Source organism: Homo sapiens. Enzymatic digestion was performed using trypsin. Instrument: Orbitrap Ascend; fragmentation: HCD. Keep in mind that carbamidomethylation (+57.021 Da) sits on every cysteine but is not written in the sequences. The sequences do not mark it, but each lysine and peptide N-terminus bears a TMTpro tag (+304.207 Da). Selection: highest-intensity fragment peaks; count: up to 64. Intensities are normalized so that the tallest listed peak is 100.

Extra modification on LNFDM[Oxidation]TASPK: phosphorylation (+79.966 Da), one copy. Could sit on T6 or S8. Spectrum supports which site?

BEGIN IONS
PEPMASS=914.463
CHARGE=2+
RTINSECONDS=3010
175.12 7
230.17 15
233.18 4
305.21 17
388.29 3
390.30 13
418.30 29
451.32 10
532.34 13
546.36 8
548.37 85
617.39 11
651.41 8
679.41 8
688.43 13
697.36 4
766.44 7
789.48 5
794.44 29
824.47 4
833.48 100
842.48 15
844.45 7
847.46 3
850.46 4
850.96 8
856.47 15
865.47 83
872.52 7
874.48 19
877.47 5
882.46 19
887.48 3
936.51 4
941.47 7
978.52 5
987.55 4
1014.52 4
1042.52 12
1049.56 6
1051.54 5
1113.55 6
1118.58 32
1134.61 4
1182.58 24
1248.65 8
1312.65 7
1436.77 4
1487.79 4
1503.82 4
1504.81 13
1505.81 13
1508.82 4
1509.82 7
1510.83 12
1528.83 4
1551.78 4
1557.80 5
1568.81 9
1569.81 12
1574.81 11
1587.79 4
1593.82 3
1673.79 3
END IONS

Compatible with b6 at 1042.52 and b7 at 1113.55: S8. Not compatible: T6. Site assignment: S8 (LNFDM[Oxidation]TAS[Phospho]PK).

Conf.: 0.99
Peaks accounted for:
m/z 548.37: y2
m/z 865.47: precursor-H3PO4²⁺
m/z 794.44: b4
m/z 418.30: b1
m/z 1182.58: b8-H3PO4
m/z 882.46: precursor-CH4SO²⁺
m/z 305.21: cleaved tag
m/z 532.34: b2
m/z 688.43: y4-H3PO4
m/z 390.30: a1
m/z 1042.52: b6
m/z 617.39: y3-H3PO4
m/z 451.32: y1
m/z 679.41: b3
m/z 651.41: a3
m/z 941.47: b5
m/z 766.44: a4
m/z 1312.65: y9-H3PO4
m/z 1113.55: b7
m/z 1049.56: b7-CH4SO
m/z 978.52: b6-CH4SO
m/z 789.48: y5-H3PO4
m/z 1051.54: y7-H3PO4
m/z 877.47: b5-CH4SO
m/z 936.51: y6-H3PO4
m/z 1014.52: a6
m/z 697.36: y3-H2O